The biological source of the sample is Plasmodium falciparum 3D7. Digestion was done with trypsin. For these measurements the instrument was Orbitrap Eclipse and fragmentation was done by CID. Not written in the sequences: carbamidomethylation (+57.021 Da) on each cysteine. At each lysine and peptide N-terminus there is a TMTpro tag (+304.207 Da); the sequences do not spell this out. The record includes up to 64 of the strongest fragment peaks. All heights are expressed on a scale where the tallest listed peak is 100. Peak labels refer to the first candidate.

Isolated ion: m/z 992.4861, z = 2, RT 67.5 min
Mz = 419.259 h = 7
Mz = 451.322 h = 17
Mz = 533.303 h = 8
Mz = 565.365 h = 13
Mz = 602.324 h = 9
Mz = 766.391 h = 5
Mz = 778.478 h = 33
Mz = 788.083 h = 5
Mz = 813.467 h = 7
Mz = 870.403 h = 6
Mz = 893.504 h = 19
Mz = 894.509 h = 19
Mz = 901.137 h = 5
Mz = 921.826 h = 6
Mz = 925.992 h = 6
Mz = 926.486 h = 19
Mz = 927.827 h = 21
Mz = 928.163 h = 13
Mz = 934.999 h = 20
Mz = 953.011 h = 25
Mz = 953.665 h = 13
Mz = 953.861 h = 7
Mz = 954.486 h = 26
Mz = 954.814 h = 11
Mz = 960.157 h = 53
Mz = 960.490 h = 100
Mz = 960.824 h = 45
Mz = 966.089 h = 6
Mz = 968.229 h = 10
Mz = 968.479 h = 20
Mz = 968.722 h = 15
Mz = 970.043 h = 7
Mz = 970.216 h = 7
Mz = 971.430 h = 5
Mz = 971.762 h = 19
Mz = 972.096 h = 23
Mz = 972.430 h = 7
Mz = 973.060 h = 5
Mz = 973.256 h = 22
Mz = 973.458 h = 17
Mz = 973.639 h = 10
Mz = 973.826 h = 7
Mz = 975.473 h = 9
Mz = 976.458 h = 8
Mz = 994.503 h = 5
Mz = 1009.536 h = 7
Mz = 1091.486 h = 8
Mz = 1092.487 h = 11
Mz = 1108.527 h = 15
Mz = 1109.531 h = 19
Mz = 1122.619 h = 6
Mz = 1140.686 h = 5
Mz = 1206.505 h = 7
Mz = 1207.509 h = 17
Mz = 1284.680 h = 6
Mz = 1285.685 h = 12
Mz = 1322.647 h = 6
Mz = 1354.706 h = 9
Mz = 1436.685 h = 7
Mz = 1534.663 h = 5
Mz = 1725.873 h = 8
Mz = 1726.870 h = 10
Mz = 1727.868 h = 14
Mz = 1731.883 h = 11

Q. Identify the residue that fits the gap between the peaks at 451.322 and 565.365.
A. Taking the difference yields 114.043, in agreement with asparagine (N), residue mass 114.043.

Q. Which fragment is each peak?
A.
451.322: y(1)
565.365: y(2)
778.478: y(4)
893.504: y(5)
1284.680: y(8)
419.259: b(1)
533.303: b(2)
976.458: b(5)
1091.486: b(6)
1206.505: b(7)
602.324: b(3)-98
1108.527: b(7)-98
894.509: y(5)+i
1092.487: b(6)+i
1109.531: b(7)-98+i

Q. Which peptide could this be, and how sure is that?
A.
1. NNS[Phospho]YLDDNVNK [confident, 99%]

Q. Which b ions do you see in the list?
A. b1, b2, b5, b6 and b7.

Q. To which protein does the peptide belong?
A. Transcription initiation TFIID-like, putative (PF3D7_1428800.2, A0A144A3A5), residues 155 to 165 (not unique: other genes encoding it, 1).

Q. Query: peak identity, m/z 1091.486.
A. m/z 1091.486 is assigned as b(6), that is, the first 6 residues (NNSYLD), charge 1+.

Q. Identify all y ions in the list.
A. y1, y2, y4, y5 and y8.